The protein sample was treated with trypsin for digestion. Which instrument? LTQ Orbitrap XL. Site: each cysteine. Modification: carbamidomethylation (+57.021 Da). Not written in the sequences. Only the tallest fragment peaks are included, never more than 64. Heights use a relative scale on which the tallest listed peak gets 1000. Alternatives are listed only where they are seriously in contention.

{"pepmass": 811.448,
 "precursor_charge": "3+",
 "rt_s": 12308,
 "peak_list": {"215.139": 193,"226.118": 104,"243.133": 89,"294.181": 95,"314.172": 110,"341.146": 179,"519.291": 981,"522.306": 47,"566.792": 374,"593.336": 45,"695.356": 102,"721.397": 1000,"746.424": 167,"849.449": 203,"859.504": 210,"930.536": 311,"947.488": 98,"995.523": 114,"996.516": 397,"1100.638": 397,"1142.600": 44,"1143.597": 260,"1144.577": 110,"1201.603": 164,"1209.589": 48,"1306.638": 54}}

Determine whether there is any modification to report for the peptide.
No reportable modification.

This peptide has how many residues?
23 residues in total.

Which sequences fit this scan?
* HGTLLAQPENASLGLALNLPQFK	firm, 99%

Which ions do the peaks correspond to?
215.139: int TL, 226.118: int QP, 294.181: y(2), 341.146: int PEN, 519.291: y(4), 522.306: b(5), 566.792: b(11) 2+, 593.336: b(6), 695.356: b(14) 2+, 721.397: b(7), 746.424: y(6), 859.504: y(7), 930.536: y(8), 947.488: b(9), 1100.638: y(10), 1143.597: b(22) 2+, 1201.603: b(12)-H2O